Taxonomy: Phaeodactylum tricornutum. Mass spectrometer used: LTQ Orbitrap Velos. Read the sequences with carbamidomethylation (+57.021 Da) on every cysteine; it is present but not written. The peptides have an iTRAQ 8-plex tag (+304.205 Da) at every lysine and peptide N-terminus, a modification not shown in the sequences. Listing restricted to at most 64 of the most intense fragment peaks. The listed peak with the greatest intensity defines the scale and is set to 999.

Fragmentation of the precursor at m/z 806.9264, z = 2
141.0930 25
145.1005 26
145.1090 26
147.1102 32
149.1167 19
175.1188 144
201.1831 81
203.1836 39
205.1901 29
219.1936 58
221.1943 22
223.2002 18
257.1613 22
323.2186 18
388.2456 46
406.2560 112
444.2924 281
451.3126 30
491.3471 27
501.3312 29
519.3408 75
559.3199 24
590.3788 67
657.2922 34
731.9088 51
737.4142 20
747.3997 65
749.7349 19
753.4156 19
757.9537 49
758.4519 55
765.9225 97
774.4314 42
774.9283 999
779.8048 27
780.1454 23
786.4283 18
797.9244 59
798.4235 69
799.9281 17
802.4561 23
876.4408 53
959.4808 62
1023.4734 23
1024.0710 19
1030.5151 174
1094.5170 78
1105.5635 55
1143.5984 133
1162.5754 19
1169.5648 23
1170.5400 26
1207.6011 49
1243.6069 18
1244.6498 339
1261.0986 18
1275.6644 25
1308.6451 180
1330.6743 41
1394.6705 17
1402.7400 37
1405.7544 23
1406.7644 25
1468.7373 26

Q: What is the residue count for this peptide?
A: The peptide has 12 residues.

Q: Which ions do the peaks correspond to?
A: y1 +R (175.12), y4 +GLV (444.29), y5 +D (559.32), y7 +ST (747.40), y8 +E (876.44), y9 +M[Oxidation] (1023.47), y10 +A (1094.52), y11 +I (1207.60), b1 +T (406.26), b2 +I (519.34), b3 +A (590.38), b4 +M[Oxidation] (737.41), b8 (1169.56), y2-NH3 (257.16), y9-CH4SO (959.48), y10-CH4SO (1030.52), y11-CH4SO (1143.60), b2-H2O (501.33), b5-CH4SO (802.46), b8-CH4SO (1105.56), b9-CH4SO (1162.58), b10-CH4SO (1275.66), a2 (491.35), parent-CH4SO²⁺ (774.93), parent-H2O²⁺ (797.92), parent-NH3²⁺ (798.42)

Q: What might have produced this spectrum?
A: TIAM[Oxidation]ESTDGLVR
Conf.: firm, 99%

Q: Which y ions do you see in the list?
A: y1, y4, y5, y7, y8, y9, y10 and y11.

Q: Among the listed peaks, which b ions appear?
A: b1, b2, b3, b4 and b8.

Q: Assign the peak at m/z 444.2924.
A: Identity of m/z 444.2924: y4 - the last 4 residues (GLVR), charge 1+.